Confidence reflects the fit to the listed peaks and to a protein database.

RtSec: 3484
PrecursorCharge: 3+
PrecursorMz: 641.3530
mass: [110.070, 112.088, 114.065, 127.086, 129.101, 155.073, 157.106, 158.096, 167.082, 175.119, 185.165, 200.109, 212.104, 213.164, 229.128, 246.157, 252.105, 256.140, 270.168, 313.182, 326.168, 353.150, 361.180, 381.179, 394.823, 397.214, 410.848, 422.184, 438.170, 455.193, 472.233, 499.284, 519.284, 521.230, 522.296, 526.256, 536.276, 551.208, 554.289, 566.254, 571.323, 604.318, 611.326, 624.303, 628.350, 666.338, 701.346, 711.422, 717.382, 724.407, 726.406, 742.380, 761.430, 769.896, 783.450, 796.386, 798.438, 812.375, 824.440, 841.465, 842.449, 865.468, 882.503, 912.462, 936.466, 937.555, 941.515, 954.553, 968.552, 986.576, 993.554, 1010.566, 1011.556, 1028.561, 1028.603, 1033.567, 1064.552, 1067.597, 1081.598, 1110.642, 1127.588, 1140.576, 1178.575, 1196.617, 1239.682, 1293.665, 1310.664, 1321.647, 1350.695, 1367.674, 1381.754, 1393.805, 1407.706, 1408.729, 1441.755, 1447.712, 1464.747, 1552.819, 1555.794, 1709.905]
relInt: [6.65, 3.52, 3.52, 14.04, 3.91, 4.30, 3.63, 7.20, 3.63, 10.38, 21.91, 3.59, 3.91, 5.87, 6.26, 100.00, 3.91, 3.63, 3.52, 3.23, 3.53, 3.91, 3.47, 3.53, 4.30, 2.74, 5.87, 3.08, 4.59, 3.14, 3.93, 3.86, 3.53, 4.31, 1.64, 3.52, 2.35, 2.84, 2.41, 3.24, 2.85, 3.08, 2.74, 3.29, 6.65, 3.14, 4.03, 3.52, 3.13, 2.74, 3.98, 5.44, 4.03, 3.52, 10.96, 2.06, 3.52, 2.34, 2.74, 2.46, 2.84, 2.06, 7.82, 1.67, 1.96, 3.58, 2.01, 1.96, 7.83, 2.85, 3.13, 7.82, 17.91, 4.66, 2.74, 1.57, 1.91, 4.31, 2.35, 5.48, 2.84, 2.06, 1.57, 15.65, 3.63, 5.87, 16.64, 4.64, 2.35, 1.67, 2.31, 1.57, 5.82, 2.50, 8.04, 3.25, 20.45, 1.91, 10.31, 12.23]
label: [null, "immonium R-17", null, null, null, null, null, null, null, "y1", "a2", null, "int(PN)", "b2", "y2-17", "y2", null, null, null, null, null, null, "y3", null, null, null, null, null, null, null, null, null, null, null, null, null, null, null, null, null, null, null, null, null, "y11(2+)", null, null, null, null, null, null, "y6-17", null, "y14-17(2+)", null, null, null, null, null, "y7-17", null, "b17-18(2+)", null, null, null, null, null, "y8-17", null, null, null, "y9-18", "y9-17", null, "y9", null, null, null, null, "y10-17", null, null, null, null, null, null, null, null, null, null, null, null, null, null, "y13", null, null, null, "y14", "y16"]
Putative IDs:
1) LVGPNGEQVGIVRIEDAR (prob. 90%)
Chemical formula: C82H140N26O27; Precursor error: -0.5 ppm; Explained intensity: 42%; From protein: Translation initiation factor IF-3 (infC, Q8NQP8); Protein positions: 34-51; Taxon: Corynebacterium glutamicum; Observed mass: 1921.037 Da; Residues whose order the peaks leave open: L1-V2, G3-P4, G6-E7, Q8-V9, G10-E15

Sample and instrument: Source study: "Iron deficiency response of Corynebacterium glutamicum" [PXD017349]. The biological source of the sample is Corynebacterium glutamicum ATCC 13032. The study examines how the soil bacterium Corynebacterium glutamicum adjusts its proteome to iron limitation during growth in glucose minimal medium. Wild-type cells were grown with regular (36 µM) or low (1 µM) iron in biological triplicates, with technical replicates, and harvested in late exponential phase. They were analysed by shotgun nanoLC-MS/MS and SWATH-MS quantification. The sample: strain: ATCC 13032; genotype: wild type; material: cells; medium: glucose minimal medium; time: late exponential phase; treatment: regular iron; dose: 36 µM iron. The proteins underwent trypsin digestion. The instrument used was TripleTOF 6600.